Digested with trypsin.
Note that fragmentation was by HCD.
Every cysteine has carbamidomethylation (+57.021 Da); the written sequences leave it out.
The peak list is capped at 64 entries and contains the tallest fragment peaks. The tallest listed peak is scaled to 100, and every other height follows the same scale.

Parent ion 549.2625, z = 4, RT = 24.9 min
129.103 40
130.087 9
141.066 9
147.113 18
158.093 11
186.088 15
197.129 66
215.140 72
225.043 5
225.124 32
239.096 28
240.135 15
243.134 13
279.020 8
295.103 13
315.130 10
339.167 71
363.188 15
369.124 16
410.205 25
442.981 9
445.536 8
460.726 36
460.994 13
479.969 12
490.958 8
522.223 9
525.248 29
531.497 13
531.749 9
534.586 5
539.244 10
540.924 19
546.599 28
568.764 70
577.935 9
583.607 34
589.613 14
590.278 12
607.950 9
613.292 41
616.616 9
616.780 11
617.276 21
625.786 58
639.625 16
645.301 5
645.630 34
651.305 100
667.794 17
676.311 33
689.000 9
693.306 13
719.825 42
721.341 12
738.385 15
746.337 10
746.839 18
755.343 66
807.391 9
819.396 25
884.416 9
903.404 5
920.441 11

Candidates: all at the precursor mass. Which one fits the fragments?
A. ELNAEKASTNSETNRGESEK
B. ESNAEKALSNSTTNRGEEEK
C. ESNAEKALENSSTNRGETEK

A; ELNAEKASTNSETNRGESEK. Matches (b and y ions) = 18 for A, 4 for B and 3 for C.

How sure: high
Ion assignments: {"y1-H2O": 129.103, "y1-NH3": 130.087, "y1": 147.113, "int(NA-CO)": 158.093, "int(NA)": 186.088, "a2": 215.140, "b2-H2O": 225.124, "b2": 243.134, "int(NAE)": 315.130, "b3-H2O": 339.167, "y3": 363.188, "y7^2": 410.205, "y8^2": 460.726, "y9^2": 525.248, "b5-H2O": 539.244, "y15^3": 546.599, "y10^2": 568.764, "y16^3": 589.613, "y17^3": 613.292, "y11-H2O^2": 616.780, "y11-NH3^2": 617.276, "y11^2": 625.786, "y18^3": 651.305, "y12-NH3^2": 667.794, "y12^2": 676.311, "y19^3": 689.000, "y13^2": 719.825, "b7-H2O": 738.385, "y14-H2O^2": 746.337, "y14-NH3^2": 746.839, "y14^2": 755.343, "y7": 819.396, "y8": 920.441}